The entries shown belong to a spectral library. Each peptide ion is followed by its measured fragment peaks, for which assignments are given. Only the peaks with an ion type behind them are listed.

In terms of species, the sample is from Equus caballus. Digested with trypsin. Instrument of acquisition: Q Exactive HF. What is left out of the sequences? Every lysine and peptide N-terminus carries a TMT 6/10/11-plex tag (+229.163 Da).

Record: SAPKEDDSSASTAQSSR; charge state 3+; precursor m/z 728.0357
158.092 129 y1-NH3
175.119 354 y1
230.170 798 cleaved tag
245.124 138 y2-NH3
317.202 362 b1
360.243 144 a2
388.239 451 b2
486.299 192 b5++
543.813 889 b6++
601.326 999 b7++
644.842 125 b8++
679.355 119 b9-H2O++
688.359 180 b9++
722.033 371 parent-H2O+++
723.877 148 b10++
736.357 149 y7
767.391 169 b11++
807.392 155 y8
853.436 126 b13++
897.938 421 y15++
933.453 303 y16++
981.458 722 y10
1096.485 491 y11
1211.512 159 y12
Confidence in the match: almost certain, 99%

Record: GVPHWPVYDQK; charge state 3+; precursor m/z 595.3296
110.072 583 immonium H
136.076 94 immonium Y
159.092 836 immonium W
169.133 304 VP-CO internal
197.128 136 VP internal
207.124 60 PH-CO internal
230.170 514 cleaved tag
235.119 70 PH internal
287.191 98 b1
310.689 192 b4++
358.265 204 a2
376.275 200 y1
386.259 999 b2
403.729 58 b5++
452.255 91 b6++
483.312 146 b3
487.307 84 y2-NH3
504.334 323 y2
592.376 255 a4
619.361 163 y3
620.371 522 b4
782.424 299 y4
881.492 78 y5
978.545 205 y6
Confidence in the match: almost certain, 99%

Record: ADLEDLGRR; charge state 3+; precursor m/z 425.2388
112.087 104 immonium R-NH3
175.119 370 y1
194.624 45 y3++
230.170 498 cleaved tag
242.653 77 y4-NH3++
251.166 999 y4++
273.212 71 a1
301.207 100 b1
308.679 107 y5++
371.214 361 y3-NH3
388.241 74 y3
416.234 777 b2
429.743 169 y7++
484.299 129 y4-NH3
501.324 108 y4
529.318 273 b3
599.325 116 y5-NH3
630.364 48 a4
658.360 130 b4
728.367 51 y6-NH3
773.387 341 b5
Confidence in the match: almost certain, 99%